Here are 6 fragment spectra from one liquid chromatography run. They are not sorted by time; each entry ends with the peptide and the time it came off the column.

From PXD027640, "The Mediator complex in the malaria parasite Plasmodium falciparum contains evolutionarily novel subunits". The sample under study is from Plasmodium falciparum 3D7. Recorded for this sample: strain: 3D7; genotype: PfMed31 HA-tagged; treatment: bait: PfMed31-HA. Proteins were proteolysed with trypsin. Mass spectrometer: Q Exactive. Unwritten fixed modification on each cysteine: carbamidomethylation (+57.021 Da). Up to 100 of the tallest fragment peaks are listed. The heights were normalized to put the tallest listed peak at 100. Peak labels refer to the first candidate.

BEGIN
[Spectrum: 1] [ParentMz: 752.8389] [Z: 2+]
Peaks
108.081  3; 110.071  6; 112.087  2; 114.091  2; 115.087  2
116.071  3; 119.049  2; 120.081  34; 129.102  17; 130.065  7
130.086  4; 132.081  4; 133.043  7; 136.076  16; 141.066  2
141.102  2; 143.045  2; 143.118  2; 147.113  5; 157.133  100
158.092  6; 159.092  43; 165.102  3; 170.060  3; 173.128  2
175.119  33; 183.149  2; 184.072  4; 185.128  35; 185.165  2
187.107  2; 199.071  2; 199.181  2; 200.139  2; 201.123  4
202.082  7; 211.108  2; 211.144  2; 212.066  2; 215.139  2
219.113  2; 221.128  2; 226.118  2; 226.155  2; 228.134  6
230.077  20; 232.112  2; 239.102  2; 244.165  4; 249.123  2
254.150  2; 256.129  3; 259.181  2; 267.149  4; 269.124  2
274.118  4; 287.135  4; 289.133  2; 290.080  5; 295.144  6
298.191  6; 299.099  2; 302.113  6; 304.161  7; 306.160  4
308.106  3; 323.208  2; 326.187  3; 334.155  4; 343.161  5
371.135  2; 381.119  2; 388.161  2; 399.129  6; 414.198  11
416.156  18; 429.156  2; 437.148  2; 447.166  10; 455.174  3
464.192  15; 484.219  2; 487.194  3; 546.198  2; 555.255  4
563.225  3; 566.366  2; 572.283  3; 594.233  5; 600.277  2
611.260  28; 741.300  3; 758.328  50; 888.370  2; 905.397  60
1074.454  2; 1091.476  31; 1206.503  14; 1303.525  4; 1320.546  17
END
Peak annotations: 175.12 y1, 304.16 y2, 464.19 y3, 611.26 y4, 758.33 y5, 905.40 y6, 1091.48 y7, 1206.50 y8, 1320.55 y9, 185.13 b2, 414.20 b4, 600.28 b5, 158.09 y1-NH3, 287.14 y2-NH3, 447.17 y3-NH3, 594.23 y4-NH3, 741.30 y5-NH3, 888.37 y6-NH3, 1074.45 y7-NH3, 1303.53 y9-NH3, 157.13 a2, 572.28 a5, 200.14 internal IN-CO, 202.08 internal ND-CO, 228.13 internal IN, 230.08 internal ND, 267.15 internal FF-CO, 274.12 internal DW-CO, 290.08 internal CE, 295.14 internal FF, 302.11 internal DW, 306.16 internal WF-CO, 308.11 internal FC, 334.16 internal WF, 343.16 internal IND, 416.16 internal NDW, 437.15 internal FCE, 455.17 internal FFC, 563.23 internal NDWF, 112.09 imm(R-NH3), 120.08 imm(F), 133.04 imm(C(cam)), 159.09 imm(W)
Likeliest peptide: AINDWFFFCER
Confidence: 99%
RT (min): 46.0

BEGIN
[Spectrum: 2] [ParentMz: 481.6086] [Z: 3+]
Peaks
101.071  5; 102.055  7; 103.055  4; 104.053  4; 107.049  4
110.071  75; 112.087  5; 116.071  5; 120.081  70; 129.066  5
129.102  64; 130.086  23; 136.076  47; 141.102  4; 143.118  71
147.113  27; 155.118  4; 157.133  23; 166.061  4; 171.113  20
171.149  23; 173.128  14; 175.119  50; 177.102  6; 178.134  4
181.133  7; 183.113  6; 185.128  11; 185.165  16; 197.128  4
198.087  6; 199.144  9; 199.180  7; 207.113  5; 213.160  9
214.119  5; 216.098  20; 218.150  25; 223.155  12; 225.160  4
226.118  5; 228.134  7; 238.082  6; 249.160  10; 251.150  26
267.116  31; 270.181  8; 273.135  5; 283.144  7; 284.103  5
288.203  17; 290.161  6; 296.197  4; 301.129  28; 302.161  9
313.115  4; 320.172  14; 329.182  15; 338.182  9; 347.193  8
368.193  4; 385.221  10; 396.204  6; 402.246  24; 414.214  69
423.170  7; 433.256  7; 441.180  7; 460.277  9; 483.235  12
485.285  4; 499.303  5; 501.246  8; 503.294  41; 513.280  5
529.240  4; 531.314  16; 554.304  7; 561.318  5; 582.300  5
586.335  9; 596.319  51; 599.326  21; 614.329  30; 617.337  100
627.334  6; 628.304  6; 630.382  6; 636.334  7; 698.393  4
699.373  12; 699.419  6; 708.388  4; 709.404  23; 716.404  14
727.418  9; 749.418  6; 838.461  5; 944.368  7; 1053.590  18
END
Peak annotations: 175.12 y1, 288.20 y2, 402.25 y3, 503.29 y4, 617.34 y5, 716.40 y6, 414.21 b3, 614.33 b5, 727.42 b6, 385.22 y3-NH3, 485.29 y4-H2O, 599.33 y5-H2O, 698.39 y6-H2O, 699.37 y6-NH3, 396.20 b3-H2O, 596.32 b5-H2O, 709.40 b6-H2O, 249.16 a2, 586.34 a5, 699.42 a6, 185.17 internal IV-CO, 198.09 internal NT-H2O, 213.16 internal IV, 214.12 internal VN, 216.10 internal NT, 223.16 internal HL-CO, 228.13 internal NI, 251.15 internal HL, 273.14 internal YH-CO, 301.13 internal YH, 320.17 internal HLS-H2O, 329.18 internal TNI, 338.18 internal HLS, 501.25 internal YHLS, 110.07 imm(H), 112.09 imm(R-NH3), 136.08 imm(Y)
Likeliest peptide: IYHLSIVNTNIR
Confidence: 98%
RT (min): 27.3

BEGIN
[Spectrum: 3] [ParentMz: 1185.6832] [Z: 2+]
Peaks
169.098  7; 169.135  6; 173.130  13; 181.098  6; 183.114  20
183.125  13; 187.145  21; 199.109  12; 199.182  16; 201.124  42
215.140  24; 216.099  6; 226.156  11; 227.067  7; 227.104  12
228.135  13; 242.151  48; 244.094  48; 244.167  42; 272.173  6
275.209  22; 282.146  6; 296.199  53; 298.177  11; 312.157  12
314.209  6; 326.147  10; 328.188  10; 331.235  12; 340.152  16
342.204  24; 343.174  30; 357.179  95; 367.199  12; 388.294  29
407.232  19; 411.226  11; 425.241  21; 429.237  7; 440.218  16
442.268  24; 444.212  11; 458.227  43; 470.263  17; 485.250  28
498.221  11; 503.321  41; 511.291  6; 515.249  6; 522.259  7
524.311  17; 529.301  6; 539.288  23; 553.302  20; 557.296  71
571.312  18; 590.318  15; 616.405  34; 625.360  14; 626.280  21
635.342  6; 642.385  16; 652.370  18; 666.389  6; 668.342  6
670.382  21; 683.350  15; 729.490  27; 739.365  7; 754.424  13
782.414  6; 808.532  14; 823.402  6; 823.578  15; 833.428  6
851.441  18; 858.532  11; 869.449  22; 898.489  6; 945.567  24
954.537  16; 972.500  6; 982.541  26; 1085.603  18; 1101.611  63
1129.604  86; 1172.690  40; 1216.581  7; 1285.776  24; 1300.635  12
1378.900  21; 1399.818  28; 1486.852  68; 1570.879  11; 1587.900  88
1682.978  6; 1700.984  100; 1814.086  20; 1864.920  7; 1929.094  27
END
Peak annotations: 275.21 y2, 388.29 y3, 503.32 y4, 616.41 y5, 729.49 y6, 858.53 y7, 945.57 y8, 1172.69 y10, 1285.78 y11, 1399.82 y12, 1486.85 y13, 1587.90 y14, 1700.98 y15, 1814.09 y16, 1929.09 y17, 201.12 b2, 314.21 b3, 442.27 b4, 557.30 b5, 670.38 b6, 1570.88 y14-NH3, 1682.98 y15-H2O, 183.11 b2-H2O, 296.20 b3-H2O, 425.24 b4-NH3, 539.29 b5-H2O, 652.37 b6-H2O, 173.13 a2, 529.30 a5, 642.39 a6, 187.15 internal TL-CO, 215.14 internal TL, 216.10 internal QD-CO, 228.14 internal NI, 242.15 internal LQ, 244.09 internal QD, 342.20 internal DIL, 357.18 internal LQD, 444.21 internal NLSE, 458.23 internal TLQD, 470.26 internal LQDI
Likeliest peptide: VTLQDILTSNINLSEIIDLKK
Confidence: 99%
RT (min): 49.5

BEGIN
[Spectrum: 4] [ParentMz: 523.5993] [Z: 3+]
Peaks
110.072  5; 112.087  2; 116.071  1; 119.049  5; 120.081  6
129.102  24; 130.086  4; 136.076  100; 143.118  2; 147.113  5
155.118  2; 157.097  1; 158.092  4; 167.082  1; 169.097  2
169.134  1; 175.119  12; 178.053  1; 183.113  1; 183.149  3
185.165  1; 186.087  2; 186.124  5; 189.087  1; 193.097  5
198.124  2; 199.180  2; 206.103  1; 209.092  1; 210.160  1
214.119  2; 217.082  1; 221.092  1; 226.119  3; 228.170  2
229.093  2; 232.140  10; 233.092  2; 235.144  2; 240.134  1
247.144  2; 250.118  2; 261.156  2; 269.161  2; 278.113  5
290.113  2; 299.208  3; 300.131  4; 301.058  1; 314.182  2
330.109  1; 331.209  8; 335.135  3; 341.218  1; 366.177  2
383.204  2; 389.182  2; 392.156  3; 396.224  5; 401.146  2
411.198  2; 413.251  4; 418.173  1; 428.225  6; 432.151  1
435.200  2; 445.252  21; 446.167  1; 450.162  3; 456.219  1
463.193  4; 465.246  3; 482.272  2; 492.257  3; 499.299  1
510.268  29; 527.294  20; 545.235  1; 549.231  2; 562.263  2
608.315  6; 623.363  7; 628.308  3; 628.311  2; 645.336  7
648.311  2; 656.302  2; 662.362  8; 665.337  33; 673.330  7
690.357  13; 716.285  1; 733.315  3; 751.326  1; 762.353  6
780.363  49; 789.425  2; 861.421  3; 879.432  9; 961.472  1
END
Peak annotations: 175.12 y1, 232.14 y2, 331.21 y3, 445.25 y4, 608.32 y5, 665.34 y6, 780.36 y7, 879.43 y8, 228.17 b2, 299.21 b3, 413.25 b4, 527.29 b5, 690.36 b6, 789.43 b7, 961.47 b9, 158.09 y1-NH3, 314.18 y3-NH3, 428.23 y4-NH3, 648.31 y6-NH3, 762.35 y7-H2O, 861.42 y8-H2O, 210.16 b2-H2O, 396.22 b4-NH3, 198.12 b4-H2O++, 510.27 b5-NH3, 673.33 b6-NH3, 499.30 a5, 662.36 a6, 129.10 internal VG-CO, 157.10 internal VG, 186.09 internal AN, 186.12 internal NV-CO, 193.10 internal GY-CO, 214.12 internal NV, 221.09 internal GY, 229.09 internal NN, 250.12 internal NY-CO, 278.11 internal NY, 300.13 internal ANN, 335.14 internal GYN, 392.16 internal NNY, 450.16 internal DGYN, 463.19 internal ANNY, 112.09 imm(R-NH3), 136.08 imm(Y)
Likeliest peptide: KVANNYVDGYNVGR
Confidence: 99%
RT (min): 14.1

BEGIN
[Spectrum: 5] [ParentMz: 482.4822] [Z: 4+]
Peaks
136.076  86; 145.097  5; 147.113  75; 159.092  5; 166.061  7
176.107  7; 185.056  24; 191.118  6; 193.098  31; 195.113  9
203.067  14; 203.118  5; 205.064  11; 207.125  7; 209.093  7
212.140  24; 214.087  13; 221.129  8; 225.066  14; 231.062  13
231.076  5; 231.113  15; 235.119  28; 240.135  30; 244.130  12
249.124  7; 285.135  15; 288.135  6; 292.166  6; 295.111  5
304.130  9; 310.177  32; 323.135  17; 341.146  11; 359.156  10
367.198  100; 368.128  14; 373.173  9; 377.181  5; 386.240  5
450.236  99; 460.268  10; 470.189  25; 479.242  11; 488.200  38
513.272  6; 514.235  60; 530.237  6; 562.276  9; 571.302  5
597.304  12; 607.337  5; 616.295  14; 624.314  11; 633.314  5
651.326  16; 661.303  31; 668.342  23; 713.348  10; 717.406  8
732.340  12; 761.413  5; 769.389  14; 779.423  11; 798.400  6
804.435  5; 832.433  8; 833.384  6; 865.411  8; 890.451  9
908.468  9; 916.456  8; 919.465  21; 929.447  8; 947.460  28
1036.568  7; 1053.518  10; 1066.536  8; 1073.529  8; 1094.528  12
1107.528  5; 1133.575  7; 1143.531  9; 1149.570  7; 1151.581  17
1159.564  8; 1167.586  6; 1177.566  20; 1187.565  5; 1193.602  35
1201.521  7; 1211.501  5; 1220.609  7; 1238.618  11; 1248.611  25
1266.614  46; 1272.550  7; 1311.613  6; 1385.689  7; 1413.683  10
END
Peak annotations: 147.11 y1, 310.18 y2, 367.20 y3, 514.24 y4, 661.30 y5, 732.34 y6, 833.38 y7, 373.17 y9+++, 1311.61 y11, 231.06 b2, 359.16 b3, 488.20 b4, 616.30 b5, 713.35 b6, 947.46 b8, 1094.53 b9, 1266.61 b11, 1413.68 b12, 292.17 y2-H2O, 450.24 y4-CH4SO, 597.30 y5-CH4SO, 668.34 y6-CH4SO, 769.39 y7-CH4SO, 916.46 y8-CH4SO, 1053.52 y9-CH4SO, 341.15 b3-H2O, 470.19 b4-H2O, 929.45 b8-H2O, 1177.57 b10-H2O, 1248.61 b11-H2O, 203.07 a2, 919.47 a8, 1066.54 a9, 1238.62 a11, 1385.69 a12, 195.11 internal PP, 205.06 internal M(+15.99)G, 207.13 internal PH-CO, 221.13 internal FT-CO, 231.11 internal FT-H2O, 235.12 internal PH, 244.13 internal DK, 249.12 internal FT, 285.14 internal HF, 295.11 internal FM(+15.99), 368.13 internal M(+15.99)GY, 386.24 internal KEK, 460.27 internal KPPH, 479.24 internal PPHF, 651.33 internal PPHFTA, 136.08 imm(Y)
Likeliest peptide: DDKEKPPHFTAFM(+15.99)GYK
Confidence: 99%
RT (min): 16.9

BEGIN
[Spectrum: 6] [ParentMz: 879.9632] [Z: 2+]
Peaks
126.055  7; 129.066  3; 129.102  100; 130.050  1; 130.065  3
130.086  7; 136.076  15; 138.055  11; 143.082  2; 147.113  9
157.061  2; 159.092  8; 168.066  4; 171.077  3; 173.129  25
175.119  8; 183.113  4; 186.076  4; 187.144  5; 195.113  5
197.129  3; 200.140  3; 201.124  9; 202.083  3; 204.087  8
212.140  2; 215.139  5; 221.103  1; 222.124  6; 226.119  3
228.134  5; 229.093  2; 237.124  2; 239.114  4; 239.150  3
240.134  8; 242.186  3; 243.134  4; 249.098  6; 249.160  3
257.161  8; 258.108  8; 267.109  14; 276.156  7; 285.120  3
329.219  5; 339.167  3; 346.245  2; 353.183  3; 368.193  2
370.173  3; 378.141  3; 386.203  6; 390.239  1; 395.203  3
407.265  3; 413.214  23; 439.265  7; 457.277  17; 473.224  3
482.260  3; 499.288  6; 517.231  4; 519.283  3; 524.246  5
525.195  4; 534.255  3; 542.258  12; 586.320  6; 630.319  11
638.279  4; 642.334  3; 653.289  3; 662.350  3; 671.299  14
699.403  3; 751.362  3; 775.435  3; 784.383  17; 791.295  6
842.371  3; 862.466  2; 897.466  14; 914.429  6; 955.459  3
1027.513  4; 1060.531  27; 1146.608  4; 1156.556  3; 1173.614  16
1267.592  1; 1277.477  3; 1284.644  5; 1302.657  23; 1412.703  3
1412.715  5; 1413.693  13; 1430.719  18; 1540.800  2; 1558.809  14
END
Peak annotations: 147.11 y1, 276.16 y2, 413.21 y3, 542.26 y4, 671.30 y5, 784.38 y6, 897.47 y7, 1060.53 y8, 1173.61 y9, 1302.66 y10, 1430.72 y11, 1558.81 y12, 201.12 b2, 329.22 b3, 457.28 b4, 586.32 b5, 699.40 b6, 862.47 b7, 129.10 y1-H2O, 130.09 y1-NH3, 395.20 y3-H2O, 524.25 y4-H2O, 653.29 y5-H2O, 1284.64 y10-H2O, 1412.70 y11-H2O, 1413.69 y11-NH3, 1540.80 y12-H2O, 183.11 b2-H2O, 439.27 b4-H2O, 173.13 a2, 215.14 internal EI-CO, 239.11 internal EH-CO, 242.19 internal IK, 243.13 internal EI, 249.10 internal EH-H2O, 257.16 internal KQ, 258.11 internal QE, 267.11 internal EH, 368.19 internal KQE-H2O, 386.20 internal KQE, 390.24 internal IYL, 499.29 internal IKQE, 519.28 internal EIYL, 525.20 internal EEHE, 534.26 internal QEIY, 136.08 imm(Y)
Likeliest peptide: SIKQEIYLLEEHEK
Confidence: 99%
RT (min): 28.1